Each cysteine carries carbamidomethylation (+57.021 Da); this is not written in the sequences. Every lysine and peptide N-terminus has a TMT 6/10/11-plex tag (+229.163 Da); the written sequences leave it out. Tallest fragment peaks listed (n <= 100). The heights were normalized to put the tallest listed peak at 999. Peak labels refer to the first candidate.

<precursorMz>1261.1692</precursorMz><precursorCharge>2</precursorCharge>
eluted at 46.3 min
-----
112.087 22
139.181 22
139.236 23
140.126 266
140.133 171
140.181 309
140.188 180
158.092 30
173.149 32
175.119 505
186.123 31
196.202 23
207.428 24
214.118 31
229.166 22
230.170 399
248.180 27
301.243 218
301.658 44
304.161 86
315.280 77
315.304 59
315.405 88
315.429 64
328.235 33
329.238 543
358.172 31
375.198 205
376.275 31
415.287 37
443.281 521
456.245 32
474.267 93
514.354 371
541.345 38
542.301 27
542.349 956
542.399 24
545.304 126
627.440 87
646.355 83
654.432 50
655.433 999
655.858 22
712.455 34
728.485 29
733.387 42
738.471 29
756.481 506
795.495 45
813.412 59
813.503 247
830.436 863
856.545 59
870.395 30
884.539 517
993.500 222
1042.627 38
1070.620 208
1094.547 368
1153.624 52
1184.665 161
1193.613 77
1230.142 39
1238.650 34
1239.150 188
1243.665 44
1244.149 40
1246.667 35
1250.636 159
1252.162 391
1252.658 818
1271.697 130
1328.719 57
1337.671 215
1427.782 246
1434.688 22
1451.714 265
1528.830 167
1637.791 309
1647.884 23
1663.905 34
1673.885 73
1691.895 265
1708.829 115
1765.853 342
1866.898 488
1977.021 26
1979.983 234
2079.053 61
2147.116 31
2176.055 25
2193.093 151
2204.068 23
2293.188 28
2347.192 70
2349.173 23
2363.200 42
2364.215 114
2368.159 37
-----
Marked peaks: {"175.119": "y1 +R", "304.161": "y2 +E", "375.198": "y3 +A", "474.267": "y4 +V", "545.304": "y5 +A", "646.355": "y6 +T", "733.387": "y7 +S", "830.436": "y8 +P", "993.500": "y9 +Y", "1094.547": "y10 +T", "1193.613": "y11 +V", "1250.636": "y12 +G", "1337.671": "y13 +S", "1451.714": "y14 +N", "1637.791": "y15 +W", "1708.829": "y16 +A", "1765.853": "y17 +G", "1866.898": "y18 +T", "1979.983": "y19 +I", "2079.053": "y20 +V", "2193.093": "y21 +N", "329.238": "b1 +V", "443.281": "b2 +N", "542.349": "b3 +V", "655.433": "b4 +I", "756.481": "b5 +T", "813.503": "b6 +G", "884.539": "b7 +A", "1070.620": "b8 +W", "1184.665": "b9 +N", "1271.697": "b10 +S", "1328.719": "b11 +G", "1427.782": "b12 +V", "1528.830": "b13 +T", "1691.895": "b14 +Y", "1977.021": "b17 +PST", "2147.116": "b19 +AV", "2347.192": "b21 +AE", "158.092": "y1-NH3", "358.172": "y3-NH3", "813.412": "y8-NH3", "1434.688": "y14-NH3", "2176.055": "y21-NH3", "738.471": "b5-H2O", "795.495": "b6-H2O", "1673.885": "b14-H2O", "301.243": "a1", "415.287": "a2", "514.354": "a3", "627.440": "a4", "728.485": "a5", "856.545": "a7", "1042.627": "a8", "1663.905": "a14", "1252.162": "prec-H2O++", "1252.658": "prec-NH3++", "186.123": "internal NV-CO", "214.118": "internal NV", "456.245": "internal PSTAV", "112.087": "immonium R-NH3", "230.170": "cleaved tag"}
Shortlist:
1) VNVITGAWNSGVTYPSTAVAER: firm, 99%
Precursor mass error: +2.5 ppm
Cleavages seen: 21 of 21
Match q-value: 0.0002
Neutral mass: 2520.324 Da
Order taken from the database: none

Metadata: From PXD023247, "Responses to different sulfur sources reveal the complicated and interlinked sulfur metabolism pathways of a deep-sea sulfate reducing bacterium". Material from Oceanidesulfovibrio marinus was analysed. Cells lysed by sonication in 8 M urea; reduced, alkylated, trypsin digested; TMT labelled, pooled; high-pH reverse-phase fractionation; nanoLC-MS/MS on Q Exactive Plus, NSI positive mode, data-dependent acquisition. Sample conditions: run type: fraction series; strain: CS1; material: cells. Digested with trypsin. These are HCD spectra acquired on Q Exactive Plus.